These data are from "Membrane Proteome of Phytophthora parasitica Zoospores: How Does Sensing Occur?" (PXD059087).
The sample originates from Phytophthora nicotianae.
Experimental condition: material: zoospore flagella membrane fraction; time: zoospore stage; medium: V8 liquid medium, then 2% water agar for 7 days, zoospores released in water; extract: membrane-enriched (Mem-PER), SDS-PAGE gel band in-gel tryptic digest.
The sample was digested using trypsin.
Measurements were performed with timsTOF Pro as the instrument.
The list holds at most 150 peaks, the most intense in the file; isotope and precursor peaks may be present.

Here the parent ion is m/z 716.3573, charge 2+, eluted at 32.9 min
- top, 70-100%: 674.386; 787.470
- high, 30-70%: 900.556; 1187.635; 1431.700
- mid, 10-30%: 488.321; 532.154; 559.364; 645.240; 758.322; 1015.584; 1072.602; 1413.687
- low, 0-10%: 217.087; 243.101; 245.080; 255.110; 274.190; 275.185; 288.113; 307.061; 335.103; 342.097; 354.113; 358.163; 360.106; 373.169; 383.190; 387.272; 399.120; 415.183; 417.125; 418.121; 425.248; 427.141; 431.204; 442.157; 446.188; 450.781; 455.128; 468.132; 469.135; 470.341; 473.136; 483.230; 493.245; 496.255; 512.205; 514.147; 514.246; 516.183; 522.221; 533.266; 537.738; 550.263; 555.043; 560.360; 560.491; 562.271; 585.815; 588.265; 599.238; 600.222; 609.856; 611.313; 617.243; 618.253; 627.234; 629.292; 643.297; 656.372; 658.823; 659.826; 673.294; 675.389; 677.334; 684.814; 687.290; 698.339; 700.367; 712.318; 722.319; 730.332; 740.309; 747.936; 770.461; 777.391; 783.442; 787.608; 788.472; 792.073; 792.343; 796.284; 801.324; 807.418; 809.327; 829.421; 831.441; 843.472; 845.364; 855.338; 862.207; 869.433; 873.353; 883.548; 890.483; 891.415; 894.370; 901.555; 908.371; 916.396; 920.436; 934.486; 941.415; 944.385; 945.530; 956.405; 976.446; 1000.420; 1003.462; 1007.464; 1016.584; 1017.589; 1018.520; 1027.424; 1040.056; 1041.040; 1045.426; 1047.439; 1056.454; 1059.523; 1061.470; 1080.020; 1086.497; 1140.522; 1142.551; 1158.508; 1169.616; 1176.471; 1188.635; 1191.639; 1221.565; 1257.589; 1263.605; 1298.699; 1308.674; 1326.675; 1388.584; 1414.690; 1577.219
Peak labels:
- b2, 245.080
- y2, 274.190
- b3-H2O, 342.097
- b3, 360.106
- y3, 387.272
- b4-H2O, 399.120
- b4, 417.125
- y8++, 450.781
- y4, 488.321
- b5-H2O, 514.147
- b5, 532.154
- y5, 559.364
- a6, 617.243
- b6-H2O, 627.234
- b6, 645.240
- y6-H2O, 656.372
- y6, 674.386
- y6 isotope, 675.389
- a7, 730.332
- b7-H2O, 740.309
- b7, 758.322
- y7, 787.470
- y7 isotope, 788.472
- b8-H2O, 855.338
- b8, 873.353
- y8, 900.556
- y8 isotope, 901.555
- a9, 916.396
- b9, 944.385
- y9, 1015.584
- y9 isotope, 1016.584
- b10-H2O, 1027.424
- b10, 1045.426
- y10, 1072.602
- b11-H2O, 1140.522
- b11, 1158.508
- y11-H2O, 1169.616
- y11, 1187.635
- y11 isotope, 1188.635
- b12, 1257.589
- parent, 1431.700
Top hit: DEDGDLLDATIVR (firm)
Mods: none; Formula: C59H98N16O25; Calculated monoisotopic mass: 1430.6889 Da; Mass error: +7.8 ppm; Explained intensity: 75%; Backbone bonds with an ion: 11 of 12; Residues whose order the peaks leave open: D1-E2